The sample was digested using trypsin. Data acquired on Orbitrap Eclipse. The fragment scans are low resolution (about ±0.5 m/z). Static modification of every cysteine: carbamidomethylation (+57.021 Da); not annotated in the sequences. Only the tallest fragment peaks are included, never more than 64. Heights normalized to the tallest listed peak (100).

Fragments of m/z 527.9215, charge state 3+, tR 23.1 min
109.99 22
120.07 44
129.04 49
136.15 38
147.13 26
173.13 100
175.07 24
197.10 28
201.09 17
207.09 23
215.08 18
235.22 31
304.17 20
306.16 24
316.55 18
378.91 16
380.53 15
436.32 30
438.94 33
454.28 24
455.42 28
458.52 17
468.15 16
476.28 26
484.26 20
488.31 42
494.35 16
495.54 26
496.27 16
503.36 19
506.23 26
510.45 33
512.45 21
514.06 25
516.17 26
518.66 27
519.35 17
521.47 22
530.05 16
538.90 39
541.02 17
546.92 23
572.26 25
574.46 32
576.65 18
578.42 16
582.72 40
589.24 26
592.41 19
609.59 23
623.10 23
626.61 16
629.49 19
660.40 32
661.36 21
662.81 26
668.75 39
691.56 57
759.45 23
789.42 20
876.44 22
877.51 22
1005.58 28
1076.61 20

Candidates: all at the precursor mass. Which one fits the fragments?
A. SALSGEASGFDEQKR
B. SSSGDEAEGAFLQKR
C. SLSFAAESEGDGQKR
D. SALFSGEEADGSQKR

Choice C (SLSFAAESEGDGQKR).

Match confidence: firm
Annotation: {"120.07": "immonium F", "173.13": "a2", "175.07": "y1", "201.09": "b2", "438.94": "y8^2+", "488.31": "y4", "503.36": "y9^2+", "506.23": "b5", "538.90": "y10^2+", "574.46": "y11^2+", "576.65": "b12^2+", "660.40": "y6", "691.56": "y13^2+", "789.42": "y7", "876.44": "y8", "1005.58": "y9", "1076.61": "y10"}